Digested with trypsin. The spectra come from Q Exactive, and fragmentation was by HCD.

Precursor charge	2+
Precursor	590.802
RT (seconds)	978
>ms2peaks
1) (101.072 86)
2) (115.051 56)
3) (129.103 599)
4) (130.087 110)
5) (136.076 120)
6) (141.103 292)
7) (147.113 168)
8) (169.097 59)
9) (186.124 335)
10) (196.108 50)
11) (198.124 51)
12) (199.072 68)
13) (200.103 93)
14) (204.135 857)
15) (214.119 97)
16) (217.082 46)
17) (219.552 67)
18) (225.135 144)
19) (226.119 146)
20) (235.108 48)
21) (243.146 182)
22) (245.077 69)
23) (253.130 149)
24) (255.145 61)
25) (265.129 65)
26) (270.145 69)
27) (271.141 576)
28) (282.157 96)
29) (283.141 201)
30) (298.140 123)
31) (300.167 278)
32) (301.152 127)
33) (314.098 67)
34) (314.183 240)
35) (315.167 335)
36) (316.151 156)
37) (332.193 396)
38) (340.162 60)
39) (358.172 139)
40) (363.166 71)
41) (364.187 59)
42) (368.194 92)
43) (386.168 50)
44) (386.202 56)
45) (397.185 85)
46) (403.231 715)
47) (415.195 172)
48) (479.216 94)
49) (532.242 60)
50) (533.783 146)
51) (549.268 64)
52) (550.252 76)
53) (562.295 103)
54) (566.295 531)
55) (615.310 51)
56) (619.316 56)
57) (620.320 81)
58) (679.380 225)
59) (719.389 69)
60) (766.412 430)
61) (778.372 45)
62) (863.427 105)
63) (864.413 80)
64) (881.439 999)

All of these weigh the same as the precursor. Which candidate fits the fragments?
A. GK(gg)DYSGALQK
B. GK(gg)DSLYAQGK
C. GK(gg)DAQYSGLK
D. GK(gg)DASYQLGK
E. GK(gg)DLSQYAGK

B

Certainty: high, 99%
Fragment ions: 147.113 y1, 204.135 y2, 332.193 y3, 403.231 y4, 566.295 y5, 679.380 y6, 766.412 y7, 881.439 y8, 562.295 y9(2+), 300.167 b2, 415.195 b3, 615.310 b5, 778.372 b6, 129.103 y1-H2O, 130.087 y1-NH3, 186.124 y2-H2O, 314.183 y3-H2O, 315.167 y3-NH3, 386.202 y4-NH3, 549.268 y5-NH3, 863.427 y8-H2O, 864.413 y8-NH3, 282.157 b2-H2O, 283.141 b2-NH3, 397.185 b3-H2O, 200.103 AQ internal, 235.108 YA internal, 298.140 DSL-H2O internal, 316.151 DSL internal, 358.172 K(gg)D internal, 363.166 YAQ internal, 364.187 SLY internal, 479.216 DSLY internal, 101.072 imm Q, 136.076 imm Y